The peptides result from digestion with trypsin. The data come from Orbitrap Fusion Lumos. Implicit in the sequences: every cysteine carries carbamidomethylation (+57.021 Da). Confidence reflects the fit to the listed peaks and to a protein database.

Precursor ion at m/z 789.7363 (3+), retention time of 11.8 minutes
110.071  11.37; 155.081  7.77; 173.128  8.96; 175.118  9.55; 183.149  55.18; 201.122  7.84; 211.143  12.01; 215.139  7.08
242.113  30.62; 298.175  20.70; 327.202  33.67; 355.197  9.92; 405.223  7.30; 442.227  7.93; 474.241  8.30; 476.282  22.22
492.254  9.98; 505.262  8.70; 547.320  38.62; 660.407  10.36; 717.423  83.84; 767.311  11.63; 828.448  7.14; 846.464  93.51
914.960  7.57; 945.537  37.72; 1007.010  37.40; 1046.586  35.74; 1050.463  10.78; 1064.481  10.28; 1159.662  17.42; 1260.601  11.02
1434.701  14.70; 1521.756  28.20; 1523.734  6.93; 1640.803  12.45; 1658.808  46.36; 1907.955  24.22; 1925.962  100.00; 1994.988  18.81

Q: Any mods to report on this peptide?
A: No.

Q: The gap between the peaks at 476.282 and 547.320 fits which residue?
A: gap=71.038; residue=alanine (A); residue mass=71.037

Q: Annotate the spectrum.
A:
1925.96	y18+
846.46	y8+
717.42	y7+
183.15	internal-PI-CO
1658.81	y15+
547.32	y5+
945.54	y9+
1007.01	y19++
1046.59	y10+
327.20	a4+
242.11	b3+
1521.76	b15+
1907.96	y18-H2O+
476.28	y4+
298.18	internal-PIS
1994.99	y19-H2O+
1159.66	y11+
1434.70	y13+
1640.80	y15-H2O+
211.14	internal-PI
110.07	imm. H
660.41	y6+
492.25	internal-PGIHS
355.20	b4+
175.12	y1+
173.13	internal-IS-CO
442.23	b5+
201.12	internal-IS
155.08	internal-GP
914.96	y17++
405.22	internal-PGIH
828.45	b9-H2O+
215.14	internal-LT

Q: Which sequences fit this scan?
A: SGPISPGIHSCDLTVEGLATVTR (prob. 0.99)

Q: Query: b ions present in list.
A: b3, b4, b5 and b15.

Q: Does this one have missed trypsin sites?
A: No missed sites.